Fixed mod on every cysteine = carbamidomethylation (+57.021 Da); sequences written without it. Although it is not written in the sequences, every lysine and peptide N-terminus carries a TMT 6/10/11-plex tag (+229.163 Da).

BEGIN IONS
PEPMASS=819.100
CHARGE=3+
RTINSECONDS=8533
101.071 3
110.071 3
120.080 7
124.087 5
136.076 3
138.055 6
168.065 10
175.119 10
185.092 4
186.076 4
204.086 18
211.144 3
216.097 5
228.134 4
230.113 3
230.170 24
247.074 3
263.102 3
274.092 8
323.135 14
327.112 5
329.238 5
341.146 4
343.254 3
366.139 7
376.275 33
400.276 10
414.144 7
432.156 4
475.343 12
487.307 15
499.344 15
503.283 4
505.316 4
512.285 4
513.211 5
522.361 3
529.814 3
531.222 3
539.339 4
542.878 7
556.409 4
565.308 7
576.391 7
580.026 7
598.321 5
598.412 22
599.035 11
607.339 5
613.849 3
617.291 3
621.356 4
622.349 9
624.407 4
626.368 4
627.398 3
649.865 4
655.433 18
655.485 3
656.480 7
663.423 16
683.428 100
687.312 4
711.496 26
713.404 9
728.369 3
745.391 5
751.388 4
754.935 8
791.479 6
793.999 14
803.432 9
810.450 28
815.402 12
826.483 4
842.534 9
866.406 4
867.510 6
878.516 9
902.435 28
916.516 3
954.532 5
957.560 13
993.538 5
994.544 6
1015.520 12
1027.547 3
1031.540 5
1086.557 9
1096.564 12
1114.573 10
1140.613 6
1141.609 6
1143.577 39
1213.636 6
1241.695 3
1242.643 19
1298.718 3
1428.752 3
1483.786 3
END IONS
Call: LGSPVPSCSVVGAISSYYVQR (very high, 99%)
PTMs: only the fixed ones | Elemental formula: C106[13C]4H176N27[15N]O33S | Calculated monoisotopic mass: 2454.2780 Da | Intensity explained: 40% | Bonds covered: 16 of 20 | From protein: Xylulose kinase (XYLB, A0ABI7WP69) | Neutral mass: 2454.278 Da
Fragment matches: {"683.428": "b5", "1143.577": "y10", "902.435": "y7", "230.170": "cleaved tag", "1242.643": "y11", "655.433": "a5", "487.307": "b3", "815.402": "y6", "1096.564": "b9-H2O", "1015.520": "y8", "400.276": "b2", "1114.573": "b9", "175.119": "y1", "1086.557": "y9", "565.308": "y4", "867.510": "b7", "1213.636": "b10", "432.156": "PSCS internal", "228.134": "VGA internal", "136.076": "imm Y", "1027.547": "b8", "531.222": "PSCSV internal", "343.254": "b1", "101.071": "imm Q", "1428.752": "y13", "728.369": "y5"}

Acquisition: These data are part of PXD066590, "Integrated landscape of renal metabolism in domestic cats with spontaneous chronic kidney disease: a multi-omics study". Taxon: Felis catus. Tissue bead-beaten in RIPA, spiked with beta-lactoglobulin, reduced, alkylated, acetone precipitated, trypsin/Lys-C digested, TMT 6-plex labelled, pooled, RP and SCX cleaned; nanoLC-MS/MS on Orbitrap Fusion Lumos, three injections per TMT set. Proteins were digested with trypsin. The instrument in this experiment was Orbitrap Fusion Lumos.